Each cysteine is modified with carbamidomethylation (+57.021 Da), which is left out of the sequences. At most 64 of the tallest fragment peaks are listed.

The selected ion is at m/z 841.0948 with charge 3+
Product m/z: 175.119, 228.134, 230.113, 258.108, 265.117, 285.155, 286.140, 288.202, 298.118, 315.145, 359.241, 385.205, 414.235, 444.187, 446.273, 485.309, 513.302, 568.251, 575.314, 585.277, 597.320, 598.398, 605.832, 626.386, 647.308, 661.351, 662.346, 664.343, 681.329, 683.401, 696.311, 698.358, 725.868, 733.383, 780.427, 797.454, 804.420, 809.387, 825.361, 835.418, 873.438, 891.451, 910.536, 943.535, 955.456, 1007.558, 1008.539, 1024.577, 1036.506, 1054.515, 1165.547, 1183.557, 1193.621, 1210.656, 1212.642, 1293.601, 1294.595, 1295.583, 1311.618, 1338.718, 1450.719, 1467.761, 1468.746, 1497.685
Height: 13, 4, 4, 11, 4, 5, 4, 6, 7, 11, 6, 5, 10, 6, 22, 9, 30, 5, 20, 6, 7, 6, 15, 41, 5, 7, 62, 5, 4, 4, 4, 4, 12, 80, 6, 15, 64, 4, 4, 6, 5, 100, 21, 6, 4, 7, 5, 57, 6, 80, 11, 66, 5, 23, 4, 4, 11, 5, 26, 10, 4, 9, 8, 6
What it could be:
1) KGDIVIGNLNWQEYSAASESALR [firm]
Modified residues: none | Monoisotopic mass: 2520.2609 Da | Mass error: +0.7 ppm | Bonds covered: 19 of 22 | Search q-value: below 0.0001 | Protein: Oxidoreductase (BATR1942_01325, A0ABM5LU34) | Taxon: Bacillus atrophaeus
Ion assignments: 175.119 y1+; 288.202 y2+; 359.241 y3+; 446.273 y4+; 575.314 y5+; 662.346 y6+; 733.383 y7+; 804.420 y8+; 891.451 y9+; 1054.515 y10+; 1183.557 y11+; 1311.618 y12+; 1497.685 y13+; 414.235 b4+; 513.302 b5+; 626.386 b6+; 683.401 b7+; 797.454 b8+; 910.536 b9+; 1024.577 b10+; 1210.656 b11+; 605.832 b11++; 1338.718 b12+; 1467.761 b13+; 873.438 y9-H2O+; 1036.506 y10-H2O+; 1165.547 y11-H2O+; 1293.601 y12-H2O+; 1294.595 y12-NH3+; 647.308 y12-H2O++; 780.427 b8-NH3+; 1007.558 b10-NH3+; 1193.621 b11-NH3+; 597.320 b11-NH3++; 661.351 b12-NH3++; 1450.719 b13-NH3+; 725.868 b13-NH3++; 485.309 a5+; 835.418 p-NH3+++; 228.134 NL internal; 230.113 SAA internal; 258.108 QE internal; 285.155 IGN internal; 286.140 GDI internal; 315.145 WQ internal; 385.205 GDIV internal; 444.187 WQE internal

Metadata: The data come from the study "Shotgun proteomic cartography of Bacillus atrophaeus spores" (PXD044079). Sample: Bacillus atrophaeus ATCC 9372. Sample details: strain: ATCC 9372; material: spores; extract: SDS-PAGE single band, trypsin digest. Proteolysis: trypsin. What were the spectra measured on? Q Exactive HF.